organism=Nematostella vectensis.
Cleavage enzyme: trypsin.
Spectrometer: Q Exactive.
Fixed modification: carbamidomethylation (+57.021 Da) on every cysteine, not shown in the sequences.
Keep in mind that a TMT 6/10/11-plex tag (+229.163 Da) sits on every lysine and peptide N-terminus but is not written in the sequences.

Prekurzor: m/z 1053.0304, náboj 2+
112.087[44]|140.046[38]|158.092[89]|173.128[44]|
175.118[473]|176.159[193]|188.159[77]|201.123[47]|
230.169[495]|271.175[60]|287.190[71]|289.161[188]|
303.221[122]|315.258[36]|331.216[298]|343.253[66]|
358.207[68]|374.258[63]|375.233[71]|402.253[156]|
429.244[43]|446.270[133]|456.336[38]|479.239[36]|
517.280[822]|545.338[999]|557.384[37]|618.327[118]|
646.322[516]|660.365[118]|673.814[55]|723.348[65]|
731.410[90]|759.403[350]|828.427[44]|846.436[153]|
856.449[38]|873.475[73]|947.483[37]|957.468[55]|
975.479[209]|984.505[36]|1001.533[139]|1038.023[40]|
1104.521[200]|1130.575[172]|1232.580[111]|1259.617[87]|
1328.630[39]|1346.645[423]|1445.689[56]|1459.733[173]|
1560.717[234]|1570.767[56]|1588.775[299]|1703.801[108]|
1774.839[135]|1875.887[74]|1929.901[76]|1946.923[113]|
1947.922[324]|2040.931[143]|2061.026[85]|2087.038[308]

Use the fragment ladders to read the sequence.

Given a precursor m/z of 1053.0304 and a charge of 2+, the neutral mass equals 2104.046 Da.

For the y series, read from the C-terminus and start from water plus a proton (19.018):
y1 175.118: +156.100 = R
y3 375.233: +200.115 = a gap that fits L/I + S, or T + V (order open)
y4 446.270: +71.037 = A
y5 545.338: +99.068 = V
y6 660.365: +115.027 = D
y8 873.475: +213.110 = a gap that fits G + R, or N + V (order open)
y9 1001.533: +128.058 = Q
y10 1130.575: +129.042 = E
y11 1259.617: +129.042 = E
y13 1459.733: +200.116 = a gap that fits L/I + S, or T + V (order open)
y14 1588.775: +129.042 = E
y15 1703.801: +115.026 = D
y16 1774.839: +71.038 = A
From the last y ion to the intact peptide (MH+): 330.21 = T with the terminal +229.16

Start at 1.007 (a proton) and follow the b series from the N-terminus:
b1 331.216: +330.209 = T with the terminal +229.16
b2 402.253: +71.037 = A
b3 517.280: +115.027 = D
b4 646.322: +129.042 = E
b5 759.403: +113.081 = L/I
b6 846.436: +87.033 = S
b7 975.479: +129.043 = E
b8 1104.521: +129.042 = E
b9 1232.580: +128.059 = Q
b11 1445.689: +213.109 = a gap that fits G + R, or N + V (order open)
b12 1560.717: +115.028 = D

These singly charged ions give only part of the sequence: TADELSEEQ(213.109 Da)DVA(200.115 Da)R. Any L could be I.

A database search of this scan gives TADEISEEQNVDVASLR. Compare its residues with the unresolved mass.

213.109 = NV (calculated 213.111)
200.115 = SL (calculated 200.116)
Whole peptide: calculated 2104.049 Da, measured 2104.046.

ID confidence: 0.99
Ion assignments:
y5	545.338
b3	517.280
b4	646.322
tag ion	230.169
y1	175.118
b5	759.403
y14	1588.775
b1	331.216
b12	1560.717
b7	975.479
b8	1104.521
y13	1459.733
y10	1130.575
b2	402.253
b6	846.436
y9	1001.533
y16	1774.839
y4	446.270
a1	303.221
a4	618.327
y6	660.365
b9	1232.580
y15	1703.801
a5	731.410
y1-NH3	158.092
y11	1259.617
y8	873.475
y3	375.233
y3-NH3	358.207
a2	374.258
y2-NH3	271.175
y14-H2O	1570.767
b11	1445.689
b7-H2O	957.468
int. IS	201.123
b6-H2O	828.427
int. IS-CO	173.128
immonium R-NH3	112.087
y4-NH3	429.244
y8-NH3	856.449
a7	947.483
y9-NH3	984.505